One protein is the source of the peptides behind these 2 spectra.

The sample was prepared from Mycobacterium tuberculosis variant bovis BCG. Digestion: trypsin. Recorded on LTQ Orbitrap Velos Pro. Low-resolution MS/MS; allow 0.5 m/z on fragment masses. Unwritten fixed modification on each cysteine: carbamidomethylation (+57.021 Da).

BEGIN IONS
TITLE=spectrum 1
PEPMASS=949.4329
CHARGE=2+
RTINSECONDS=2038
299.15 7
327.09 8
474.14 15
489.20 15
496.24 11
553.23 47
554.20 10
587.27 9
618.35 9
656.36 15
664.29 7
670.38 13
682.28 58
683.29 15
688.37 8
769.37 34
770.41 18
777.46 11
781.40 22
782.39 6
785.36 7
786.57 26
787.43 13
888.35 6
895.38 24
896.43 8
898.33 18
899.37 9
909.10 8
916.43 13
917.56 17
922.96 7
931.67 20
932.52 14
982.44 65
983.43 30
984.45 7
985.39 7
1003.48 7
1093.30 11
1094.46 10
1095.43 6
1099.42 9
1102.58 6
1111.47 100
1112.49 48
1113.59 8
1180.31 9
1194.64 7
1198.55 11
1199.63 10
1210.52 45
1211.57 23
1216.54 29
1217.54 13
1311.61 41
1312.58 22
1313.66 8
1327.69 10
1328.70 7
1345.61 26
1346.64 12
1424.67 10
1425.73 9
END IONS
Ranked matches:
  YYFLTVESNVEGSM(ox)SR	99%
Peaks accounted for: y4 at 496.24, y5 at 553.23, y6 at 682.28, y7 at 781.40, y8 at 895.38, y9 at 982.44, y10 at 1111.47, y11 at 1210.52, y12 at 1311.61, y12++ at 656.36, y13 at 1424.67, y14++ at 786.57, b2 at 327.09, b3 at 474.14, b4 at 587.27, b5 at 688.37, b6 at 787.43, b7 at 916.43, b8 at 1003.48, b10 at 1216.54, b11 at 1345.61, y6-H2O at 664.29, b5-H2O at 670.38, b6-H2O at 769.37, b7-H2O at 898.33, b9-H2O at 1099.42, b10-H2O at 1198.55, b11-H2O at 1327.69, a2 at 299.15, a7 at 888.35, y5 iso1 at 554.20, y6 iso1 at 683.29, b6-H2O iso1 at 770.41, y7 iso1 at 782.39, y8 iso1 at 896.43, b7-H2O iso1 at 899.37, y9 iso1 at 983.43, y10 iso1 at 1112.49, y11 iso1 at 1211.57, b10 iso1 at 1217.54, y12 iso1 at 1312.58, b11 iso1 at 1346.64, y13 iso1 at 1425.73

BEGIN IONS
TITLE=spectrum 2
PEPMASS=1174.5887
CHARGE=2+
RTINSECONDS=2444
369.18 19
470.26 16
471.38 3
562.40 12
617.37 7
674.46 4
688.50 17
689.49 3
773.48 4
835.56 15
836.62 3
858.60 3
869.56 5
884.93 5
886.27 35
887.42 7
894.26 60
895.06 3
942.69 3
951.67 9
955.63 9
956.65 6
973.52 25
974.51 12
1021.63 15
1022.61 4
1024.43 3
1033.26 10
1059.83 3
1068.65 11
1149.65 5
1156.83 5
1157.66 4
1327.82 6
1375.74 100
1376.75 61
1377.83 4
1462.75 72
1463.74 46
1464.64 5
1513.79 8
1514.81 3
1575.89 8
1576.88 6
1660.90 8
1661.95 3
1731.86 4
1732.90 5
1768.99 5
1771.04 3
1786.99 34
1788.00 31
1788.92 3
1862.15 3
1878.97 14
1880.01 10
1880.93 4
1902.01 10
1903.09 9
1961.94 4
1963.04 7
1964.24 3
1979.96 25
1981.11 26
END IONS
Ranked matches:
  IVAYDPNLSPEQWFAFTPPR	99%
Peaks accounted for: y3 at 369.18, y4 at 470.26, y5 at 617.37, y6 at 688.50, y7 at 835.56, y8 at 1021.63, y9 at 1149.65, y11 at 1375.74, y12 at 1462.75, y13 at 1575.89, y15 at 1786.99, y15++ at 894.26, y16 at 1902.01, y16++ at 951.67, y17++ at 1033.26, y18++ at 1068.65, b5 at 562.40, b7 at 773.48, b9 at 973.52, b12 at 1327.82, b13 at 1513.79, b14 at 1660.90, b15 at 1731.86, b16 at 1878.97, b17 at 1979.96, y15-H2O at 1768.99, y16-H2O++ at 942.69, b8-NH3 at 869.56, b9-H2O at 955.63, b17-H2O at 1961.94, b17-NH3 at 1963.04, a8 at 858.60, y4 iso1 at 471.38, y6 iso1 at 689.49, y7 iso1 at 836.62, b9 iso1 at 974.51, y8 iso1 at 1022.61, y11 iso1 at 1376.75, y12 iso1 at 1463.74, b13 iso1 at 1514.81, y13 iso1 at 1576.88, b14 iso1 at 1661.95, b15 iso1 at 1732.90, y15 iso1 at 1788.00, b16 iso1 at 1880.01, y16 iso1 at 1903.09, b17 iso1 at 1981.11

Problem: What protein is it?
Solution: Probable arabinosyltransferase A (embA, P9WNL9).

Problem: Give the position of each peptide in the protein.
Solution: YYFLTVESNVEGSMSR (502-517), IVAYDPNLSPEQWFAFTPPR (941-960).

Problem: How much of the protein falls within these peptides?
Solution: 3% of the protein: 36 of 1094 residues.